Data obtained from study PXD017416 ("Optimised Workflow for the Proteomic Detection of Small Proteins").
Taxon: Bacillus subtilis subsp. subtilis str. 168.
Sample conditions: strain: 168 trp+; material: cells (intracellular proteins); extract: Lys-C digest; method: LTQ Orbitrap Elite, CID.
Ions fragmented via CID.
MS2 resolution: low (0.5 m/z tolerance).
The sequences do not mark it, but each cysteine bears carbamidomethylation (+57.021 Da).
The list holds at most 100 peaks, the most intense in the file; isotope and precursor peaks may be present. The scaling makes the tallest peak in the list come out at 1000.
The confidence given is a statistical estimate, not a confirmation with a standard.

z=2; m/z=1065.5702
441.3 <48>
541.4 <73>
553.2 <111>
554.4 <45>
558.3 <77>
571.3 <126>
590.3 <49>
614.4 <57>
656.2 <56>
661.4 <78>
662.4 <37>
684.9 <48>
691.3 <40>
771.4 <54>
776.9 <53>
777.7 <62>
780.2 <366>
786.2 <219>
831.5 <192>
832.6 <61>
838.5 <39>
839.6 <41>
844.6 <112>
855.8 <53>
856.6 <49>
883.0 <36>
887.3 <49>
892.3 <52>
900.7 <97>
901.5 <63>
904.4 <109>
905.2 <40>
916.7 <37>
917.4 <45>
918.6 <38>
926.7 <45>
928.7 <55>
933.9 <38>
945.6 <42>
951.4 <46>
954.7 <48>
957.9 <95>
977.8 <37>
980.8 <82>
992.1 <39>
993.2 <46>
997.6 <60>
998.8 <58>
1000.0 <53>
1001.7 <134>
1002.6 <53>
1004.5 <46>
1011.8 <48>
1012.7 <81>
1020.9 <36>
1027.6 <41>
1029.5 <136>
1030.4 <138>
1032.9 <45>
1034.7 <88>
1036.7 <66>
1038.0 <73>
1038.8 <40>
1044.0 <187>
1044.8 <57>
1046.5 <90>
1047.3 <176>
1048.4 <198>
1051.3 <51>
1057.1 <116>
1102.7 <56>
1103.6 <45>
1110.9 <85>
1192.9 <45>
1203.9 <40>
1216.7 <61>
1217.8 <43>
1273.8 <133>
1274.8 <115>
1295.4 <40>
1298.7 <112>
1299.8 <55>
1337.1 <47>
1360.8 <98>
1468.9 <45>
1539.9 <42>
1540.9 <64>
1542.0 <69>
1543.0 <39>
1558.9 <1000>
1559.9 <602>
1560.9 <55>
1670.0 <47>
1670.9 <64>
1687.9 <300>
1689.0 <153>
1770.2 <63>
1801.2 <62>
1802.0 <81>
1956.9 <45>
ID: DTIIEPTSGNTGIGLAMVAAAK
Probability correct: 90%
Alternative assignments: none
Formula: C91H156N24O32S
Theoretical neutral mass: 2129.1038 Da
Explained intensity: 44%
Cleavages seen: 11 of 21
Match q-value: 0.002
Protein: Cysteine synthase (cysK, A0A063XDB7)
Precursor neutral mass: 2129.126 Da
Peptide ends: one end was not made by the enzyme
Residues whose order the peaks leave open: D1-T2, P6-T7, G12-I13, G14-L15, M17-K22
Peak annotations: {"441.3": "y5-H2O", "590.3": "y6", "661.4": "y7", "662.4": "y7 isotope", "780.2": "y17^2+", "831.5": "y9", "832.6": "y9 isotope", "839.6": "b8-H2O", "844.6": "y18^2+", "926.7": "y10-H2O", "957.9": "y20^2+", "1001.7": "y11", "1002.6": "y11 isotope", "1102.7": "y12", "1103.6": "y12 isotope", "1216.7": "y13", "1217.8": "y13 isotope", "1273.8": "y14", "1274.8": "y14 isotope", "1360.8": "y15", "1558.9": "y17", "1559.9": "y17 isotope", "1670.0": "y18-H2O", "1670.9": "y18-NH3", "1687.9": "y18", "1689.0": "y18 isotope"}